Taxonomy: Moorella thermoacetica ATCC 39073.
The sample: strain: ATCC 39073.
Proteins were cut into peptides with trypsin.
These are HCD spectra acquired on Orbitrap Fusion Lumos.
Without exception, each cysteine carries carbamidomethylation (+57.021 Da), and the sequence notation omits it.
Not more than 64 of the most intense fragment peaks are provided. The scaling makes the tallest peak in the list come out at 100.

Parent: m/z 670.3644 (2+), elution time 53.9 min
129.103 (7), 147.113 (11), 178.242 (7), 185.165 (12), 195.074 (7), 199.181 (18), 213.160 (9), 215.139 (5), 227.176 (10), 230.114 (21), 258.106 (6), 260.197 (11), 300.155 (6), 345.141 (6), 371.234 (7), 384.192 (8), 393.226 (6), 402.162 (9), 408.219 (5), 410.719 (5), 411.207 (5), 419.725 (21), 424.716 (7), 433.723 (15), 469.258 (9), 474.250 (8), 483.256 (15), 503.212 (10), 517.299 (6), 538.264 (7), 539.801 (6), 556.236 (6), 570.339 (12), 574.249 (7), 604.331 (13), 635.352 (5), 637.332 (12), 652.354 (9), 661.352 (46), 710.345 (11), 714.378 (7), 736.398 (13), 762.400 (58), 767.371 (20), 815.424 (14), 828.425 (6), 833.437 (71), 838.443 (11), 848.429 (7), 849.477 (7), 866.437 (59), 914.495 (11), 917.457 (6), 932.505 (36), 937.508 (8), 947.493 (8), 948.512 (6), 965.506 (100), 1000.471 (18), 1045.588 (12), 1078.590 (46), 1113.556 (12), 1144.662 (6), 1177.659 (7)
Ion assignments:
m/z 570.339: y5
m/z 828.425: y7 +EE
m/z 1000.471: y9 +GD
m/z 1113.556: y10 +I
m/z 227.176: b2 +LI
m/z 199.181: a2
Hits:
  LIIGDEEPIQGR, 0.60
  something unlisted, 0.40